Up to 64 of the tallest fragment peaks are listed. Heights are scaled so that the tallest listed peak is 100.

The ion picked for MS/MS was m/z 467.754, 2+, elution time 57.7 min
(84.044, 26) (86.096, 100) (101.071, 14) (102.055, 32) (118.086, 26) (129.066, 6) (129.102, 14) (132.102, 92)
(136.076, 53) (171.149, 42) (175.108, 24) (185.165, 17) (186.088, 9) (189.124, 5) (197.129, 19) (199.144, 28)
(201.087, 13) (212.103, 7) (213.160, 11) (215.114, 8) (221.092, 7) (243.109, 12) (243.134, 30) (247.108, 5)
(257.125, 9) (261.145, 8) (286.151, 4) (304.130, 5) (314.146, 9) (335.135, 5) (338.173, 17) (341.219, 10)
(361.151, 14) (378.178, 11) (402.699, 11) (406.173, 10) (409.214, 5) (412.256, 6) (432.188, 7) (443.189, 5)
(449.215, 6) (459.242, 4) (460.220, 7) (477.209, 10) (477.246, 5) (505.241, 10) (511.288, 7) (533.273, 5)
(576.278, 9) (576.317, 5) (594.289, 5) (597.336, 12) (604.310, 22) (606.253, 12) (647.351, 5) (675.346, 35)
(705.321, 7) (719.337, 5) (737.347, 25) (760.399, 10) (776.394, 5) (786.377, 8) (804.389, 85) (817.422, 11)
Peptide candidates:
* VLQAGQYGV 0.99
Modifications: none
Elemental formula: C42H67N11O13
Monoisotopic mass: 933.4920 Da
Explained intensity: 35%
Bond coverage: 6 of 8
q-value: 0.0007
Species: Homo sapiens
Order taken from the database: V1-L2, G5-Q6
Fragment assignments:
(84.044, 26) [imm Q-NH3] (86.096, 100) [imm L/I] (101.071, 14) [imm Q] (102.055, 32) [unknown] (118.086, 26) [y1] (129.066, 6) [unknown] (129.102, 14) [unknown] (132.102, 92) [unknown]
(136.076, 53) [imm Y] (171.149, 42) [unknown] (175.108, 24) [y2] (185.165, 17) [a2] (186.088, 9) [unknown] (189.124, 5) [unknown] (197.129, 19) [unknown] (199.144, 28) [unknown]
(201.087, 13) [unknown] (212.103, 7) [unknown] (213.160, 11) [b2] (215.114, 8) [unknown] (221.092, 7) [unknown] (243.109, 12) [unknown] (243.134, 30) [unknown] (247.108, 5) [unknown]
(257.125, 9) [internal QAG] (261.145, 8) [unknown] (286.151, 4) [unknown] (304.130, 5) [unknown] (314.146, 9) [unknown] (335.135, 5) [unknown] (338.173, 17) [y3] (341.219, 10) [b3]
(361.151, 14) [unknown] (378.178, 11) [unknown] (402.699, 11) [unknown] (406.173, 10) [internal GQYG] (409.214, 5) [unknown] (412.256, 6) [b4] (432.188, 7) [unknown] (443.189, 5) [unknown]
(449.215, 6) [unknown] (459.242, 4) [p-NH3 2+] (460.220, 7) [unknown] (477.209, 10) [unknown] (477.246, 5) [unknown] (505.241, 10) [unknown] (511.288, 7) [unknown] (533.273, 5) [unknown]
(576.278, 9) [unknown] (576.317, 5) [unknown] (594.289, 5) [y6] (597.336, 12) [b6] (604.310, 22) [unknown] (606.253, 12) [unknown] (647.351, 5) [unknown] (675.346, 35) [unknown]
(705.321, 7) [y7-NH3] (719.337, 5) [unknown] (737.347, 25) [unknown] (760.399, 10) [b7] (776.394, 5) [unknown] (786.377, 8) [unknown] (804.389, 85) [unknown] (817.422, 11) [b8]

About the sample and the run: Sample from Homo sapiens. The sample: run type: fraction series; strain: SK-N-MC expressing HLA-A*02:01; material: cells; health: Ewing sarcoma; treatment: interferon gamma; dose: 100 IU/mL; time: 24 h; extract: HLA class I peptides (bb7.2 immunoprecipitation); fraction: 5. The peptides were analyzed without enzymatic digestion. Instrument: Orbitrap Fusion, HCD.